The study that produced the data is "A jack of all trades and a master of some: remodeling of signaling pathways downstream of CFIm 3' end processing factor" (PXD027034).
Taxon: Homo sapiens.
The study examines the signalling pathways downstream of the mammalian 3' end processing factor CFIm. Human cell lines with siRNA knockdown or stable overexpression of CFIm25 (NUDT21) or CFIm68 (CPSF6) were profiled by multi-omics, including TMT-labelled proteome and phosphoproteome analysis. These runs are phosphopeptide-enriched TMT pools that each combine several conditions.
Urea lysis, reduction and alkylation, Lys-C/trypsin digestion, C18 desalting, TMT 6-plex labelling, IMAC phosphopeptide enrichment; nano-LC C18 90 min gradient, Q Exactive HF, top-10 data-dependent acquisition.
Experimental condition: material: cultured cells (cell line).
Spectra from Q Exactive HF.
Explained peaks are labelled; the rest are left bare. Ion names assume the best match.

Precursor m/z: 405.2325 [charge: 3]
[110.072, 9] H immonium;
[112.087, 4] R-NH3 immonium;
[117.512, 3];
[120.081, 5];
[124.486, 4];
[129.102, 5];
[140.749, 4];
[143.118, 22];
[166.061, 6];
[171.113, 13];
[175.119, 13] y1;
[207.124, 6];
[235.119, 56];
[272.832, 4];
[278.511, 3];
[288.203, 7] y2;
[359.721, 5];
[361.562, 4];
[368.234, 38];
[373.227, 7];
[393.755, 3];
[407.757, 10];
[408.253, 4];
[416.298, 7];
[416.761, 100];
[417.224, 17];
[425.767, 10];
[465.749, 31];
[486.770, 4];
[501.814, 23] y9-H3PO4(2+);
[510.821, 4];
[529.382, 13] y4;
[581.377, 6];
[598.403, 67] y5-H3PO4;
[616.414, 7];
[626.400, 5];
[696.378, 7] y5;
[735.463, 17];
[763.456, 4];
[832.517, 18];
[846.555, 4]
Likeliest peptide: IHPVAS[+79.9663]KLLR
How sure: almost certain, 98%
Modified residues: phosphorylation on S6 | Elemental formula: C52H93N16O15P | Error: +1.1 ppm | Bond coverage: 4 of 9 | Protein: Uridine 5'-monophosphate synthase (UMPS, P11172) | Location: 236-245 | Protein's organism: Homo sapiens | Neutral mass: 1212.676 Da | Order not fixed by the main ion series: I1-A5, K7-L8